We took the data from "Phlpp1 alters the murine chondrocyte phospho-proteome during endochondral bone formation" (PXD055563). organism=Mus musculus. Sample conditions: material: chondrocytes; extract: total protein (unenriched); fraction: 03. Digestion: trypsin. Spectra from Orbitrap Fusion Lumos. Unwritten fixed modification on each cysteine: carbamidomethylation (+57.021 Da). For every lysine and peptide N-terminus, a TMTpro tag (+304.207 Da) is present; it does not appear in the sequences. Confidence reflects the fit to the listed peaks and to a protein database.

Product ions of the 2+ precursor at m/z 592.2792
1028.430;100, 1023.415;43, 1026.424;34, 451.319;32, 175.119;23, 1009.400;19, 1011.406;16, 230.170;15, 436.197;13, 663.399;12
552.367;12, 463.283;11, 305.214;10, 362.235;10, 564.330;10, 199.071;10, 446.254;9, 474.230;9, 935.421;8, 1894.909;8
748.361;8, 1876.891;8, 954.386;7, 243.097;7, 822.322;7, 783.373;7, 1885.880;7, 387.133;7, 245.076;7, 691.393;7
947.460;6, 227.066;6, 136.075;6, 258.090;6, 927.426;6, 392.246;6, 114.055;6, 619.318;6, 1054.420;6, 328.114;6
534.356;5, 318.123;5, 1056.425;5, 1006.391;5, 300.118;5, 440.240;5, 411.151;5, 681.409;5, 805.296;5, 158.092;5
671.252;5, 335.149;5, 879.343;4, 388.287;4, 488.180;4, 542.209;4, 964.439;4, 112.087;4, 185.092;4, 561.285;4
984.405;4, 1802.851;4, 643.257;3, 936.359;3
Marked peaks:
- 112.087: immonium R-NH3
- 158.092: y1-NH3
- 175.119: y1
- 305.214: tag ion
- 318.123: y2-NH3
- 335.149: y2
- 362.235: b1
- 436.197: y3
- 619.318: b3
- 748.361: b4
- 805.296: y6-NH3
- 822.322: y6
Likeliest peptide: GPCETCR
How sure: probable
Formula: C40[13C]7H79N13[15N]2O16S2
Error: -0.7 ppm
Share of listed intensity explained: 16%
Cleavages seen: 5 of 6
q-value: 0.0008
Organism: Mus musculus
Observed mass: 1182.544 Da
Stretches of unproven order: P2-C3